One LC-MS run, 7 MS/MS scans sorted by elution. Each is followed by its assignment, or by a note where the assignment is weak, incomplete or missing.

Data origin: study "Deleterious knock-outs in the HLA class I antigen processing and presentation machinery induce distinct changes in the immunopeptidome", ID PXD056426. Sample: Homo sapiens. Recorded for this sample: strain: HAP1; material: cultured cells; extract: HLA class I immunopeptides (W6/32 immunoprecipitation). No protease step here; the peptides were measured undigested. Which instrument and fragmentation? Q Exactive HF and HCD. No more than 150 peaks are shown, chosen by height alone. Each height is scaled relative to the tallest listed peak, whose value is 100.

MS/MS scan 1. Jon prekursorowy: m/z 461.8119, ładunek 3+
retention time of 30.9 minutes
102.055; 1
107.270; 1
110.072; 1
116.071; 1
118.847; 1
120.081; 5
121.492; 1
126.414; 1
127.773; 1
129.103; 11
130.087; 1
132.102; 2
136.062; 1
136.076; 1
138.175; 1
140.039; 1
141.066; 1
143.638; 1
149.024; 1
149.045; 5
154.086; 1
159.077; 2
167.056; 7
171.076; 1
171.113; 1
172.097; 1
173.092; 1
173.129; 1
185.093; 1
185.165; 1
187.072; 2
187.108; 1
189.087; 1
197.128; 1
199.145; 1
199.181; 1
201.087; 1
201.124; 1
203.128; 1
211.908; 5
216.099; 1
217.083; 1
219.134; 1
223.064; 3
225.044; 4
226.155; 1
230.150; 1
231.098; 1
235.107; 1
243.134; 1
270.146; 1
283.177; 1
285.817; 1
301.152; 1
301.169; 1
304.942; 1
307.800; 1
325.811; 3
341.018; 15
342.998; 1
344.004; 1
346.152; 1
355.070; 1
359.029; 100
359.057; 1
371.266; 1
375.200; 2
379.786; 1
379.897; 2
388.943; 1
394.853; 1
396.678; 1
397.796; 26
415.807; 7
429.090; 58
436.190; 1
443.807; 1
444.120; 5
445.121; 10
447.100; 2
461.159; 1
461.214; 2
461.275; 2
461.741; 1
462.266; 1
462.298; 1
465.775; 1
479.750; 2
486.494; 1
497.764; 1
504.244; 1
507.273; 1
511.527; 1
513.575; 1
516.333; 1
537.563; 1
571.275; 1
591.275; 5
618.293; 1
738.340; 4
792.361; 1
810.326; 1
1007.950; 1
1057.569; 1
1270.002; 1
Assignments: none
Top hit: no reliable match
Precursor neutral mass: 1382.414 Da

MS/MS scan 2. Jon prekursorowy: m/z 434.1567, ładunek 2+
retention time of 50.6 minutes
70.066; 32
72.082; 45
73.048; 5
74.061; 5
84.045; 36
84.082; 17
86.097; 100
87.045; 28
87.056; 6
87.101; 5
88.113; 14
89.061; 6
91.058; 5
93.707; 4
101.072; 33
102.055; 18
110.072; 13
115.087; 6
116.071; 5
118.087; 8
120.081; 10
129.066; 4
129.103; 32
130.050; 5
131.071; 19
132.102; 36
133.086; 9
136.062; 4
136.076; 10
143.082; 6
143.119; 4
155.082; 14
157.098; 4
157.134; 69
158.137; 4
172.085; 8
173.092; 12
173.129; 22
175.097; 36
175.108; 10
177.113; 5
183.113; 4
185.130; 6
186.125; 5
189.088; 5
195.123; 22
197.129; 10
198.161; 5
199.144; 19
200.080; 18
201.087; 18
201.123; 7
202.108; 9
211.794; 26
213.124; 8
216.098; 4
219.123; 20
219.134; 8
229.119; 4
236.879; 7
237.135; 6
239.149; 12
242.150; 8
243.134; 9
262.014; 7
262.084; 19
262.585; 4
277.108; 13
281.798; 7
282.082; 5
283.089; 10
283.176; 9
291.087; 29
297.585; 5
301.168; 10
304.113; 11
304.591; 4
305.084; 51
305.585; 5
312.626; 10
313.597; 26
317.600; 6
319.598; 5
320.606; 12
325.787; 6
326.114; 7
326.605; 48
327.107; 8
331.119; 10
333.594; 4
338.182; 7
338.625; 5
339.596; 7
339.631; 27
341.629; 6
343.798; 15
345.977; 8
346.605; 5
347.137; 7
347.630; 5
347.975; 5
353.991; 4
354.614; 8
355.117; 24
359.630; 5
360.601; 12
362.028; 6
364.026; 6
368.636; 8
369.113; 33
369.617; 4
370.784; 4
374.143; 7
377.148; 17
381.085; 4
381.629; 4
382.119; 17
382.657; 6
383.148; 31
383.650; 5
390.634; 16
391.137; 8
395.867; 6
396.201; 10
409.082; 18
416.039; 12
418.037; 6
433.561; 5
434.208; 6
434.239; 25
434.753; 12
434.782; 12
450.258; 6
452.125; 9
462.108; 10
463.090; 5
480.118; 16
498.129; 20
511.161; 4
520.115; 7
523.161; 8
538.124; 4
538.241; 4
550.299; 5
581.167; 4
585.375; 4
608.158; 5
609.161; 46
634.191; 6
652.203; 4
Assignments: none
Top hit: none found
Precursor neutral mass: 866.299 Da

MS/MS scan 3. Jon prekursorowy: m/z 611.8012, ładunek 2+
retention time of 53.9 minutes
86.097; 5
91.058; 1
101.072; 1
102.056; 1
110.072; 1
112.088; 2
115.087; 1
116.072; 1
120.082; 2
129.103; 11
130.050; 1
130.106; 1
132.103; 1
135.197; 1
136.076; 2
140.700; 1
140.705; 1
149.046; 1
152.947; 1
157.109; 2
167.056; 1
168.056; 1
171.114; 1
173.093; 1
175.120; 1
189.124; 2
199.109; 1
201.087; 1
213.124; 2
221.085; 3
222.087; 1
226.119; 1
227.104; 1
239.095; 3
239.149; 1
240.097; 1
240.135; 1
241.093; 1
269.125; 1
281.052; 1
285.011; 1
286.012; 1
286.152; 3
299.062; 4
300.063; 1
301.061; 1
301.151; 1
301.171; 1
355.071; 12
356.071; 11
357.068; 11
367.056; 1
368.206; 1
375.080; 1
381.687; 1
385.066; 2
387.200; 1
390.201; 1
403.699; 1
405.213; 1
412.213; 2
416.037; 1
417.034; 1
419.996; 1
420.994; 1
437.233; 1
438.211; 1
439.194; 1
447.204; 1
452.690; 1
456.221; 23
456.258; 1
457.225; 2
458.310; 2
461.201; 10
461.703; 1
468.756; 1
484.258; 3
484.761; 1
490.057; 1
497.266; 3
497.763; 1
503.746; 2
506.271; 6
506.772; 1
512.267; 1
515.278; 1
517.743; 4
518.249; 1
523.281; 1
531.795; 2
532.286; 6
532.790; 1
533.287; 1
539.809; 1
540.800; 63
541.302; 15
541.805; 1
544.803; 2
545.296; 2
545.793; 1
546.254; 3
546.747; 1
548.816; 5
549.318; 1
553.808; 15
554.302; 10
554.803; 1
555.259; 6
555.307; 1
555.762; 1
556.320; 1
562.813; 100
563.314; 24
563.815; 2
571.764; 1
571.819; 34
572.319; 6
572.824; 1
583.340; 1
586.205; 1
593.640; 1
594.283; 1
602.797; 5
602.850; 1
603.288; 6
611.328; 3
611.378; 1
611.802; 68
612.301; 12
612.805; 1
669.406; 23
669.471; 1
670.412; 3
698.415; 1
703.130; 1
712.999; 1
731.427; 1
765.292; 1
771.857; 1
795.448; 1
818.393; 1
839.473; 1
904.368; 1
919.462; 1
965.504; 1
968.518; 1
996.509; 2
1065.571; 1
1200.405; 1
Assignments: none
Top hit: unknown
Precursor neutral mass: 1221.588 Da

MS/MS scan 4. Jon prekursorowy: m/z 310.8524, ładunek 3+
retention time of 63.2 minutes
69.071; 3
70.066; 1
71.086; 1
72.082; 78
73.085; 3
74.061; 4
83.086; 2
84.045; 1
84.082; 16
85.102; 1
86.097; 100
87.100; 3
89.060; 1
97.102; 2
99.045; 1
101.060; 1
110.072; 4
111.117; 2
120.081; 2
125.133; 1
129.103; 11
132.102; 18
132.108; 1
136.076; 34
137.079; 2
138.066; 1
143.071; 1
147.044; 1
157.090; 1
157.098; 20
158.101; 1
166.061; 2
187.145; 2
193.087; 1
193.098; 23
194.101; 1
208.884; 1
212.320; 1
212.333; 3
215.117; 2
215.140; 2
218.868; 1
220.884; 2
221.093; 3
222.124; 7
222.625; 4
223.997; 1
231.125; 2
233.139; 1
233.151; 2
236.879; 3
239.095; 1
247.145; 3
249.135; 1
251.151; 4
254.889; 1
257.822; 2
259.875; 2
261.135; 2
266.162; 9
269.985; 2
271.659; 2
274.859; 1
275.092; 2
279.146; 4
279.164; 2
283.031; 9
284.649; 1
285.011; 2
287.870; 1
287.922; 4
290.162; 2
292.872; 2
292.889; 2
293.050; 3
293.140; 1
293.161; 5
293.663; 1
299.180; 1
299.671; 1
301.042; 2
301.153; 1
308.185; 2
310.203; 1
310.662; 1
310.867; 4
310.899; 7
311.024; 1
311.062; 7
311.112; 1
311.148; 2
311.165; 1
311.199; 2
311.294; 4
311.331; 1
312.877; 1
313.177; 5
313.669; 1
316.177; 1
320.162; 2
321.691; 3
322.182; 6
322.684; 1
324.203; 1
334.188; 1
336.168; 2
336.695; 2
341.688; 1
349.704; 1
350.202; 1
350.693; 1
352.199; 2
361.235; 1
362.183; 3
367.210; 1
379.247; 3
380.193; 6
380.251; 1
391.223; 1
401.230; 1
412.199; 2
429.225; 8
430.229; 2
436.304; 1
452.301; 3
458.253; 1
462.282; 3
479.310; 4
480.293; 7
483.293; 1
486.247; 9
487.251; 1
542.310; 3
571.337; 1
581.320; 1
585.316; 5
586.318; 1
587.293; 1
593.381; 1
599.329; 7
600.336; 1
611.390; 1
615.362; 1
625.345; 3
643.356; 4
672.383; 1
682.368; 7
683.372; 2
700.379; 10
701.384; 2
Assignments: [(132.10, "y1 +L"), (233.15, "y2 +T"), (266.16, "b2 +KH"), (429.23, "b3 +Y"), (215.12, "b3²⁺"), (486.25, "b4 +G"), (585.32, "b5 +V"), (293.16, "b5²⁺"), (349.70, "b6²⁺ +I"), (215.14, "y2-H2O"), (249.14, "b2-NH3"), (412.20, "b3-NH3"), (284.65, "b5-NH3²⁺"), (391.22, "b7-H2O²⁺"), (401.23, "a3"), (458.25, "a4"), (129.10, "internal-GV-CO"), (157.10, "internal-GV"), (193.10, "internal-YG-CO"), (221.09, "internal-YG"), (320.16, "internal-YGV"), (72.08, "V immonium"), (74.06, "T immonium"), (84.08, "K-NH3 immonium"), (86.10, "L/I immonium"), (110.07, "H immonium"), (136.08, "Y immonium"), (73.09, "V immonium+i"), (87.10, "L/I immonium+i"), (137.08, "Y immonium+i"), (158.10, "internal-GV+i"), (194.10, "internal-YG-CO+i"), (293.66, "b5²⁺+i"), (350.20, "b6²⁺+i"), (430.23, "b3+i"), (487.25, "b4+i"), (586.32, "b5+i")]
Top hit: KHYGVITL [95%]
Calculated monoisotopic mass: 929.5335 Da; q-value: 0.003; Precursor neutral mass: 929.535 Da

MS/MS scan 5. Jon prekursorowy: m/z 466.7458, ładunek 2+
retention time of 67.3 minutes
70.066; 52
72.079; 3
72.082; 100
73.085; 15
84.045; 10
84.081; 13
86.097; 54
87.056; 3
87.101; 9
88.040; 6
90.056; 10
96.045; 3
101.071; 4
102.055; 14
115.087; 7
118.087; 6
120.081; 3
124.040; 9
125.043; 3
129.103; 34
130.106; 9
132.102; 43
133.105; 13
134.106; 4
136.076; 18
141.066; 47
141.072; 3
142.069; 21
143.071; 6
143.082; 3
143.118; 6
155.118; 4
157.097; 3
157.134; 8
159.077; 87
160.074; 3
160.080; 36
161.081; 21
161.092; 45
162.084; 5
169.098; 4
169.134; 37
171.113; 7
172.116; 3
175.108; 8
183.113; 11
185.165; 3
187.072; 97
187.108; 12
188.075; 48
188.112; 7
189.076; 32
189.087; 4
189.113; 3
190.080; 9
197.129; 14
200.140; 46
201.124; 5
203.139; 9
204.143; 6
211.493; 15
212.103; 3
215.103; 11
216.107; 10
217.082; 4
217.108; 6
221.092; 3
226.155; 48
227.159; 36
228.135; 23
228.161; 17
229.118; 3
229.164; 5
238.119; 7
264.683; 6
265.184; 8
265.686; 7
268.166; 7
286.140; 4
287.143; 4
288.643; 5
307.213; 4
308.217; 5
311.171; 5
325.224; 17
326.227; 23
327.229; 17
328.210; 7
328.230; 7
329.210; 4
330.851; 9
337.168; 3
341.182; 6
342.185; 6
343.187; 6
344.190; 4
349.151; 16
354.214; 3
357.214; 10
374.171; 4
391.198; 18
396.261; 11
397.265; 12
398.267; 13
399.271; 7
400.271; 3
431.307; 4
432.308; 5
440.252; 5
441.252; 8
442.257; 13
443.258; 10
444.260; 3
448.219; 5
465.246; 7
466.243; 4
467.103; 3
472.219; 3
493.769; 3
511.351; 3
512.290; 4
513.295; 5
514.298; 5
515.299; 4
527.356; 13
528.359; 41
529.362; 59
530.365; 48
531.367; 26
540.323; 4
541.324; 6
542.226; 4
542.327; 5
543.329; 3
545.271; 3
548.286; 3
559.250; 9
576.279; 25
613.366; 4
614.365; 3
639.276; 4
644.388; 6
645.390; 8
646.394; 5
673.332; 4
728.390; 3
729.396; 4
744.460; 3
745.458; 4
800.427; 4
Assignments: [(90.06, "y1 +A"), (161.09, "y2 +A"), (357.21, "y4 +PV"), (228.14, "b2 +NL"), (391.20, "b3 +Y"), (448.22, "b4 +G"), (576.28, "b5 +Q"), (673.33, "b6 +P"), (143.08, "y2-H2O"), (374.17, "b3-NH3"), (559.25, "b5-NH3"), (87.06, "a1"), (200.14, "a2"), (548.29, "a5"), (268.17, "internal-PVA"), (349.15, "internal-YGQ"), (70.07, "P immonium"), (72.08, "V immonium"), (84.05, "Q-NH3 immonium"), (86.10, "L/I immonium"), (101.07, "Q immonium"), (136.08, "Y immonium"), (73.09, "V immonium+i"), (87.10, "L/I immonium+i")]
Top hit: NLYGQPVAA [95%]
Calculated monoisotopic mass: 931.4763 Da; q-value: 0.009; Precursor neutral mass: 931.477 Da

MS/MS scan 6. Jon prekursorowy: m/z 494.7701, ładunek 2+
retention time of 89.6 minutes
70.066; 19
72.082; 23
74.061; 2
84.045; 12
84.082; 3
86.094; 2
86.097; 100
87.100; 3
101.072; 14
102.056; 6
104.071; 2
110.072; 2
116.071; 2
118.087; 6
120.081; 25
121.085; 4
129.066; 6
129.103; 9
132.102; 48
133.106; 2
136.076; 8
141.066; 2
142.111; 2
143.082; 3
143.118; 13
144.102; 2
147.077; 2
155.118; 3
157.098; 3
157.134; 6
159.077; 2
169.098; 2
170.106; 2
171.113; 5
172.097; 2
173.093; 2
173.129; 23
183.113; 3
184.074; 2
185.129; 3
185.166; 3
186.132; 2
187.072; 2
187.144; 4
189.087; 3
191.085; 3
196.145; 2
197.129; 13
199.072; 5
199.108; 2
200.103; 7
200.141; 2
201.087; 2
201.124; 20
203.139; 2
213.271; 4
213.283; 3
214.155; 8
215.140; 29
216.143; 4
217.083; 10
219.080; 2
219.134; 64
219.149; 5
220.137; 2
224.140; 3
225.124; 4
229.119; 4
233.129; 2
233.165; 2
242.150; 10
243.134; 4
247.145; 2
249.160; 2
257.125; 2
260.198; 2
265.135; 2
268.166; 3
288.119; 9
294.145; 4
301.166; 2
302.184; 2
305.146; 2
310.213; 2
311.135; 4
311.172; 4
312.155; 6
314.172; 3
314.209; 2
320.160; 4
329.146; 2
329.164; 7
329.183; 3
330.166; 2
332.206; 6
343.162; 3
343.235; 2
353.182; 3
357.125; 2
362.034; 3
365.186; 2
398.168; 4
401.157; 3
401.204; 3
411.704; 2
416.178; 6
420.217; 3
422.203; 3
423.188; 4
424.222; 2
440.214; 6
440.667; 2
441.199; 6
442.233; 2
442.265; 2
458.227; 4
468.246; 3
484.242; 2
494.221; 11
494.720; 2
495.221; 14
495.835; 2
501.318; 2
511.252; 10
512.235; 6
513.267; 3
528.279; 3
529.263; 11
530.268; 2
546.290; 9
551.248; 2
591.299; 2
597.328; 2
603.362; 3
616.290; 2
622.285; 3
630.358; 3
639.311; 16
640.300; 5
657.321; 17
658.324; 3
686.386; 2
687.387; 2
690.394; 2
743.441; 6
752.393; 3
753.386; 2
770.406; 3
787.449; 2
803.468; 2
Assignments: [(132.10, "y1 +L"), (219.13, "y2 +S"), (242.15, "b2 +QL"), (329.18, "b3 +S"), (458.23, "b4 +E"), (529.26, "b5 +A"), (657.32, "b6 +Q"), (770.41, "b7 +L"), (201.12, "y2-H2O"), (314.21, "y3-H2O"), (442.27, "y4-H2O"), (224.14, "b2-H2O"), (225.12, "b2-NH3"), (311.17, "b3-H2O"), (312.16, "b3-NH3"), (440.21, "b4-H2O"), (441.20, "b4-NH3"), (511.25, "b5-H2O"), (512.24, "b5-NH3"), (639.31, "b6-H2O"), (640.30, "b6-NH3"), (752.39, "b7-H2O"), (753.39, "b7-NH3"), (101.07, "a1"), (214.16, "a2"), (173.09, "internal-EA-CO"), (189.09, "internal-SE-CO"), (199.07, "internal-SE-H2O"), (200.10, "internal-AQ"), (201.09, "internal-EA"), (217.08, "internal-SE"), (288.12, "internal-SEA"), (311.14, "internal-EAQ-H2O"), (329.15, "internal-EAQ"), (330.17, "internal-LSE"), (401.20, "internal-LSEA"), (416.18, "internal-SEAQ"), (442.23, "internal-EAQL"), (84.05, "E-H2O immonium"), (86.10, "L/I immonium"), (102.06, "E immonium"), (87.10, "L/I immonium+i"), (133.11, "y1+i"), (220.14, "y2+i"), (530.27, "b5+i"), (658.32, "b6+i")]
Top hit: QLSEAQLSL [98%]
Calculated monoisotopic mass: 987.5237 Da; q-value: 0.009; Precursor neutral mass: 987.526 Da

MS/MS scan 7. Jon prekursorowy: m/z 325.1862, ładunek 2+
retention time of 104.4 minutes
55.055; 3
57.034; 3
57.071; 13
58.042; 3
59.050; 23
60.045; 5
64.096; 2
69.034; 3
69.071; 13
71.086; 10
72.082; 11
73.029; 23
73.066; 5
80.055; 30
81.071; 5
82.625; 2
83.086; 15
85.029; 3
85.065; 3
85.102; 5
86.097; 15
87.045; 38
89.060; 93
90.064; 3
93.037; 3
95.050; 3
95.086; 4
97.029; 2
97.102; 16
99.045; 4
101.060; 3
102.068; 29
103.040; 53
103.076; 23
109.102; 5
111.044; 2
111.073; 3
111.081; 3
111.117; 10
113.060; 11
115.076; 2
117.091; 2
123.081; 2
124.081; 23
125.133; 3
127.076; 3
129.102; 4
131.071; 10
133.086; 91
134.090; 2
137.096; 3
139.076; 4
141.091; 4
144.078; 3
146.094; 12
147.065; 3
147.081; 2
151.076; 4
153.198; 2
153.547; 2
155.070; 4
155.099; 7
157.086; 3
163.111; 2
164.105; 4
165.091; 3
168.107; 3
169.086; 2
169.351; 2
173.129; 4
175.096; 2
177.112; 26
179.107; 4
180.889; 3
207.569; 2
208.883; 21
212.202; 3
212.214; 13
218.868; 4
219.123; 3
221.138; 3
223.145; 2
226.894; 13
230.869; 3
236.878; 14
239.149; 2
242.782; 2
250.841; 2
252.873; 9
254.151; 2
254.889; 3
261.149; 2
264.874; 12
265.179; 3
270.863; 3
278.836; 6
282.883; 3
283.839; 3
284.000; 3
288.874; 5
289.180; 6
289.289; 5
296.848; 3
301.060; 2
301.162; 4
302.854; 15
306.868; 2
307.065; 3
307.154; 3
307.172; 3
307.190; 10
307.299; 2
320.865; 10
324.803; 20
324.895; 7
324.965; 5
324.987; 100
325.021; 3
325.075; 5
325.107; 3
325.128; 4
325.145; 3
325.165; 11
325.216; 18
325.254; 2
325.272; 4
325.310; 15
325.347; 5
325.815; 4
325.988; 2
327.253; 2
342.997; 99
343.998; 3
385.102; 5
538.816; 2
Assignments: none
Top hit: no reliable match
Precursor neutral mass: 648.358 Da